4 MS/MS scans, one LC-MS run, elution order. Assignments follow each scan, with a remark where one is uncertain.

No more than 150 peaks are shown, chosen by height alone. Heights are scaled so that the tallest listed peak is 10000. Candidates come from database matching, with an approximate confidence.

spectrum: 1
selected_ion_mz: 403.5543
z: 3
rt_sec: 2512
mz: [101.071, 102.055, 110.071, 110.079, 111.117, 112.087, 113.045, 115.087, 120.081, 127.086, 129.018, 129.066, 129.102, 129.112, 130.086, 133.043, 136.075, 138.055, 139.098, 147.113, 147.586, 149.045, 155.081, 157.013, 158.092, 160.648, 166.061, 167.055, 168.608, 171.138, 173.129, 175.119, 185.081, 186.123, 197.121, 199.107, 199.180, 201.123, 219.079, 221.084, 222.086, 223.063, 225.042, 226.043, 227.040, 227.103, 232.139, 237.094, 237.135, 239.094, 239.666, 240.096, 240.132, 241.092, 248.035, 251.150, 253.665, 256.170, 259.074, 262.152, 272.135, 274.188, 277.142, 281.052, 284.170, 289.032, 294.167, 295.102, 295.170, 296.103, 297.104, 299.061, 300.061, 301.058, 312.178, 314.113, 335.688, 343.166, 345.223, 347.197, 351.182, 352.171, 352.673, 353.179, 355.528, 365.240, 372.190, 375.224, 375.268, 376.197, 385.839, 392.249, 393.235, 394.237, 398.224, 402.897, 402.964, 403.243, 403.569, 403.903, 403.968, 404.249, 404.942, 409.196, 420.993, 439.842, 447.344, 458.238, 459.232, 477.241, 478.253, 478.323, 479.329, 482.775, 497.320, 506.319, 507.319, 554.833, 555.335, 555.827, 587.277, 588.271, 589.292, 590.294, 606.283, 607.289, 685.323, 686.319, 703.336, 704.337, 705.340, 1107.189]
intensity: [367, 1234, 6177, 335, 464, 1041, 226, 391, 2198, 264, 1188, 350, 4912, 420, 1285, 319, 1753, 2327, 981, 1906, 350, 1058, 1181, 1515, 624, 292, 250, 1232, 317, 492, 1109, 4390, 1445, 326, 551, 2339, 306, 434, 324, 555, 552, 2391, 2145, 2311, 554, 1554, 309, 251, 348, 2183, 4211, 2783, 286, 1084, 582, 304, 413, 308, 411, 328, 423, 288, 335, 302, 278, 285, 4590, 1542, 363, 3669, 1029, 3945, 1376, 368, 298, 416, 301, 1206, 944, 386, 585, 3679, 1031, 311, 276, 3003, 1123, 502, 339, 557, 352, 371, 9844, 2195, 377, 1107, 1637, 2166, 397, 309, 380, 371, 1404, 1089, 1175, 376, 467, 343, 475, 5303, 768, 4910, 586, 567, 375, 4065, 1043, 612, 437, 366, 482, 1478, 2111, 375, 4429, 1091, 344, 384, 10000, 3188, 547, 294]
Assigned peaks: 703.336 is y6, 393.235 is b3, 110.071 is imm. H, 477.241 is y4, 478.323 is a4, 294.167 is b2, 606.283 is y5, 175.119 is y1, 506.319 is b4, 352.171 is y6^2, 704.337 is y6 iso1, 365.240 is a3, 199.107 is int PE-CO, 394.237 is b3 iso1, 227.103 is int PE, 588.271 is y5-H2O, 102.055 is imm. E, 343.166 is y6-H2O^2, 607.289 is y5 iso1, 507.319 is b4 iso1, 112.087 is imm. R-NH3, 352.673 is y6^2 iso1, 158.092 is y1-NH3, 479.329 is a4 iso1, 376.197 is y3, 197.121 is b3^2, 705.340 is y6 iso2, 375.224 is b3-H2O, 459.232 is y4-H2O, 129.112 is a1, 253.665 is b4^2, 295.170 is b2 iso1, 147.586 is b2^2, 237.135 is int HV, 685.323 is y6-H2O, 277.142 is b2-NH3, 262.152 is y2, 353.179 is y6^2 iso2
Possible sequences:
- RHVIPETNSR	99%
Organism: Homo sapiens; Order taken from the database: R1-H2

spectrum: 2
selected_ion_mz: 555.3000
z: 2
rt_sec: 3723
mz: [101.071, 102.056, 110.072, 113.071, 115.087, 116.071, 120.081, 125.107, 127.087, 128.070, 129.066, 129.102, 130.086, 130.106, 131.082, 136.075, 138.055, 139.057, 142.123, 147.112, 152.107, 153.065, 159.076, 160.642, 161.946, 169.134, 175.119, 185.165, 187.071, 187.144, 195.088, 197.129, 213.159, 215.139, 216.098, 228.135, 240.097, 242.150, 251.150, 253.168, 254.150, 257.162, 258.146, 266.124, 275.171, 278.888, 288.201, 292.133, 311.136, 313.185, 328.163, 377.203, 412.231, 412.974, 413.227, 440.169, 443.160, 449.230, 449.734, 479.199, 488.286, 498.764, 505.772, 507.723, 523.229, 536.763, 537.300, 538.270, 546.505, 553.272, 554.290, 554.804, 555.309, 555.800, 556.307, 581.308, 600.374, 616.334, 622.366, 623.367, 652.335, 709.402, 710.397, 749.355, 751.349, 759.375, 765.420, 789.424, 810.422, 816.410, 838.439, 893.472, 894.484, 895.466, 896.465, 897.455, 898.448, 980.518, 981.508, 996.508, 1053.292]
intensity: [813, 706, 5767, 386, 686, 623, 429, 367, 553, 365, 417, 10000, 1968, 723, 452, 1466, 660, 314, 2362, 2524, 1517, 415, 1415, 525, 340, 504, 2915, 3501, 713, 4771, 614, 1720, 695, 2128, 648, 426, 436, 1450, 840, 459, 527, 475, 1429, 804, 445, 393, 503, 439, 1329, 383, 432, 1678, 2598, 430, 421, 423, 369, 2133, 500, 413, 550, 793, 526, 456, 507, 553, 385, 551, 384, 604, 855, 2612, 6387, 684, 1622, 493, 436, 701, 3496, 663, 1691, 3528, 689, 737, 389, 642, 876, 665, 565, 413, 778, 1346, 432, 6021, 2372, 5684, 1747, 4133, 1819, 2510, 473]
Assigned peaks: 129.102 is y1-H2O, 895.466 is y8, 110.072 is imm. H, 187.144 is a2, 709.402 is y6, 622.366 is y5, 412.231 is y3, 147.112 is y1, 996.508 is y9, 896.465 is y8 iso1, 215.139 is b2, 130.086 is y1-NH3, 197.129 is b2-H2O, 258.146 is y2-NH3, 101.071 is imm. Q, 498.764 is y9^2, 838.439 is y7, 130.106 is y1-H2O iso1, 102.056 is imm. E, 623.367 is y5 iso1, 254.150 is b3-H2O, 257.162 is y2-H2O, 275.171 is y2
Possible sequences:
- LTGESPIHQK	99%
Organism: Homo sapiens; Order taken from the database: P6-I7

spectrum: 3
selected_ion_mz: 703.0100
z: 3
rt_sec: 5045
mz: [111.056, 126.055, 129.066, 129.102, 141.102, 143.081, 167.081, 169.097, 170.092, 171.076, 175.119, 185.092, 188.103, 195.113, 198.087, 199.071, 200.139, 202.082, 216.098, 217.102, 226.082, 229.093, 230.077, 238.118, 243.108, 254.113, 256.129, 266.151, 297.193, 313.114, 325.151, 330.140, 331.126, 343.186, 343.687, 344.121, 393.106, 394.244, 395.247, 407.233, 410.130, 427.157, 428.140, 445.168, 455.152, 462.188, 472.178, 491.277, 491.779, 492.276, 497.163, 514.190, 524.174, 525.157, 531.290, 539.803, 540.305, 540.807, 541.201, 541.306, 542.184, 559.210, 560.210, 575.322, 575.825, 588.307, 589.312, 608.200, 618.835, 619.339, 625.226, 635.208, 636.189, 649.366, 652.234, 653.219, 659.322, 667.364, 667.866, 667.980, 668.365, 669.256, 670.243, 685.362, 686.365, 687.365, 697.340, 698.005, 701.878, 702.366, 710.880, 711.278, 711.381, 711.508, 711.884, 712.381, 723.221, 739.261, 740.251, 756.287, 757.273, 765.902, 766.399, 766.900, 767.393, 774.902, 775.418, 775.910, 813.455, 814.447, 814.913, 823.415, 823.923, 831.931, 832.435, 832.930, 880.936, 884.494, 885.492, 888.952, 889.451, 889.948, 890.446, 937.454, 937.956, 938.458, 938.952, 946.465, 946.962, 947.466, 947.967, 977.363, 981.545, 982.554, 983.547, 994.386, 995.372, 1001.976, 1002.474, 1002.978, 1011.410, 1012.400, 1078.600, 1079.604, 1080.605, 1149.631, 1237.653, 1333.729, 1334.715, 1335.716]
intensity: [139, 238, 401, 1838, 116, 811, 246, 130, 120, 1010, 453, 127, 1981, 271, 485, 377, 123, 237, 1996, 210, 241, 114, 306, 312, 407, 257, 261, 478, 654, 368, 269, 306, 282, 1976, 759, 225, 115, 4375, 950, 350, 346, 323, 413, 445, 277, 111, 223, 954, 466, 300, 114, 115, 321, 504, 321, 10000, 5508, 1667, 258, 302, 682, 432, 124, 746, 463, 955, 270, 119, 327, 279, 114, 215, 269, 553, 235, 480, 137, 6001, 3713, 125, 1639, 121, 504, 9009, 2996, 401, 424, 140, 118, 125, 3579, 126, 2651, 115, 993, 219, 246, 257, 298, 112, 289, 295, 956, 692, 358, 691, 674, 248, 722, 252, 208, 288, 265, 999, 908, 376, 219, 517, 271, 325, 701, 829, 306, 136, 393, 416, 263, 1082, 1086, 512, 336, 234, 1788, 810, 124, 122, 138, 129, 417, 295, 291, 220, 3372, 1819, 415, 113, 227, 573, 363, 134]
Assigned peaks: 539.803 is y10^2, 685.362 is y6, 667.364 is y13^2, 540.305 is y10^2 iso1, 394.244 is int PPAK, 667.866 is y13^2 iso1, 710.880 is y14^2, 1078.600 is y10, 686.365 is y6 iso1, 711.381 is y14^2 iso1, 216.098 is b2, 188.103 is a2, 343.186 is y6^2, 1079.604 is y10 iso1, 981.545 is y9, 540.807 is y10^2 iso2, 668.365 is y13^2 iso2, 946.962 is y18^2 iso1, 946.465 is y18^2, 831.931 is y16^2, 711.884 is y14^2 iso2, 766.399 is y15-NH3^2, 588.307 is y5, 491.277 is y9^2, 395.247 is int PPAK iso1, 832.435 is y16^2 iso1, 982.554 is y9 iso1, 343.687 is y6^2 iso1, 575.322 is y11^2, 813.455 is y7, 766.900 is y15-NH3^2 iso1, 774.902 is y15^2, 542.184 is b5-NH3, 297.193 is int PAK, 1333.729 is y13, 884.494 is y8, 947.466 is y18^2 iso2, 670.243 is b6-NH3, 198.087 is b2-H2O, 266.151 is int APP, 491.779 is y9^2 iso1, 575.825 is y11^2 iso1, 175.119 is y1, 445.168 is b4, 559.210 is b5, 697.340 is precursor-NH3^3, 938.458 is y18-NH3^2 iso1, 1080.605 is y10 iso2, 428.140 is b4-NH3, 243.108 is int NQ, 687.365 is y6 iso2, 937.956 is y18-NH3^2, 199.071 is b2-NH3, 832.930 is y16^2 iso2, 313.114 is b3-H2O, 407.233 is y7^2, 947.967 is y18^2 iso3, 618.835 is y12^2, 888.952 is y17^2, 427.157 is b4-H2O, 531.290 is y10-NH3^2, 238.118 is int PSA-H2O, 230.077 is int N(+0.98)N, 330.140 is int NQS, 541.306 is y10^2 iso3, 492.276 is y9^2 iso2, 765.902 is y15-H2O^2, 1011.410 is b10-H2O, 757.273 is b7-NH3, 823.415 is y16-NH3^2, 331.126 is b3, 619.339 is y12^2 iso1, 195.113 is int PP, 885.492 is y8 iso1, 589.312 is y5 iso1, 823.923 is y16-NH3^2 iso1, 938.952 is y18-NH3^2 iso2, 256.129 is int PSA, 541.201 is b5-H2O, 167.081 is int SP-H2O, 202.082 is int N(+0.98)N-CO, 344.121 is int N(+0.98)NN, 472.178 is int N(+0.98)NNQ, 1012.400 is b10-NH3, 712.381 is y14^2 iso3, 217.102 is b2 iso1, 937.454 is y18-H2O^2, 169.097 is int AP, 185.092 is int SP, 560.210 is b5 iso1, 200.139 is int AK, 669.256 is b6-H2O, 141.102 is int AP-CO, 229.093 is int NN, 1149.631 is y11, 756.287 is b7-H2O
Possible sequences:
- NTN(+0.98)NNQSPSAPPAKPPSTQR	65%
- NTNN(+0.98)NQSPSAPPAKPPSTQR	35%
The doubt is over which residue is modified.
Organism: Homo sapiens

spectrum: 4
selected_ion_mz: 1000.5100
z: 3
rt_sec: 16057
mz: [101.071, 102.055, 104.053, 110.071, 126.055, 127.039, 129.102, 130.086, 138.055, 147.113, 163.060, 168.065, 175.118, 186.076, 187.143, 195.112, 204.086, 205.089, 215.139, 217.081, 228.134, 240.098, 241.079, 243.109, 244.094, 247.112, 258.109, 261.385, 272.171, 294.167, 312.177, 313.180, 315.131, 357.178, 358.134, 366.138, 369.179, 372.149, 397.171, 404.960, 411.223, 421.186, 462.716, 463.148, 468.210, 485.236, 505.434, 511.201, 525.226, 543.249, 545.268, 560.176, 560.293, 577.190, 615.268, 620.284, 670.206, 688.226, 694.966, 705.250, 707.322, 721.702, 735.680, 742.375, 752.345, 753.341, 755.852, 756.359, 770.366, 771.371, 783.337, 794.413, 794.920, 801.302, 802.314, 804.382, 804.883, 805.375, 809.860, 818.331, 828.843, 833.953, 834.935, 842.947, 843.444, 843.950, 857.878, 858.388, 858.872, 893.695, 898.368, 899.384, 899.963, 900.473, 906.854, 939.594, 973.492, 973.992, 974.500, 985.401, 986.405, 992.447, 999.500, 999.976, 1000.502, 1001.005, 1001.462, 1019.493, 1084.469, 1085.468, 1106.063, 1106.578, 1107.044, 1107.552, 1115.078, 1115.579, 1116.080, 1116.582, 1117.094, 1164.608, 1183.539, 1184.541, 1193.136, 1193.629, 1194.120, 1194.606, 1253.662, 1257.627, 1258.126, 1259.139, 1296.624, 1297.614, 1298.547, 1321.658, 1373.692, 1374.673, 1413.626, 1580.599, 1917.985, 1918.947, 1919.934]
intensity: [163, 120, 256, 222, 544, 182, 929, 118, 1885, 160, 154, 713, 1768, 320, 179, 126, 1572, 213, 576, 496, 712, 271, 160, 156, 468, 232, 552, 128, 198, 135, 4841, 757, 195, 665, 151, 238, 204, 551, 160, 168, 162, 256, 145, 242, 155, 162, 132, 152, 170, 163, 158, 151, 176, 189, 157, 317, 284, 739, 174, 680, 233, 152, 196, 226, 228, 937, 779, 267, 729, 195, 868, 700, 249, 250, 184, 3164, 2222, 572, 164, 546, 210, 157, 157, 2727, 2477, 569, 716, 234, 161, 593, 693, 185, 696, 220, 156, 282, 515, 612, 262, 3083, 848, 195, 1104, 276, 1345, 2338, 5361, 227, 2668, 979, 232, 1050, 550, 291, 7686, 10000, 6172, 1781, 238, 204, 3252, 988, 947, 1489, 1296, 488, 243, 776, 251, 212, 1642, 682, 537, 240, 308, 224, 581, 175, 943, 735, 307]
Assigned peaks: 1115.579 is y20^2 iso1, 1115.078 is y20^2, 1116.080 is y20^2 iso2, 312.177 is y2, 1183.539 is b11-NH3, 842.947 is y15^2, 843.444 is y15^2 iso1, 1116.582 is y20^2 iso3, 175.118 is y1, 1296.624 is b12-H2O, 1193.629 is y22^2 iso1, 1106.578 is y20-NH3^2, 1184.541 is b11-NH3 iso1, 1193.136 is y22^2, 753.341 is b7-NH3, 1257.627 is y23^2, 313.180 is y2 iso1, 770.366 is b7, 228.134 is b2, 794.413 is y14^2, 899.963 is y16^2, 357.178 is b3, 973.992 is b18^2 iso1, 843.950 is y15^2 iso2, 258.109 is int EQ, 372.149 is int NEQ, 973.492 is b18^2, 244.094 is int NE, 240.098 is int EQ-H2O, 974.500 is b18^2 iso2, 1258.126 is y23^2 iso1, 794.920 is y14^2 iso1, 1321.658 is y24^2, 1106.063 is y20-H2O^2, 752.345 is b7-H2O, 742.375 is a7, 110.071 is imm. H, 900.473 is y16^2 iso1, 1164.608 is y21^2, 315.131 is int QEG, 771.371 is b7 iso1, 101.071 is imm. Q, 485.236 is b4, 545.268 is int PSVFN, 833.953 is y15-H2O^2, 468.210 is b4-NH3, 294.167 is y2-H2O, 195.112 is int PP, 102.055 is imm. E
Possible sequences:
- LNEQEGVPSVFNPPPSRPLQVNTADHR as its M+1 isotope	90%
Organism: Homo sapiens; Order taken from the database: L1-N2, P8-F11, P14-P18, L19-D25

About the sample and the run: Biological source: Homo sapiens. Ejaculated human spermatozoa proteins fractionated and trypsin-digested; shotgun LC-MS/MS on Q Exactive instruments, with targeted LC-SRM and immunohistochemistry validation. Conditions of this sample: material: ejaculated spermatozoa. The peptides result from digestion with trypsin. The spectra were recorded with HCD fragmentation.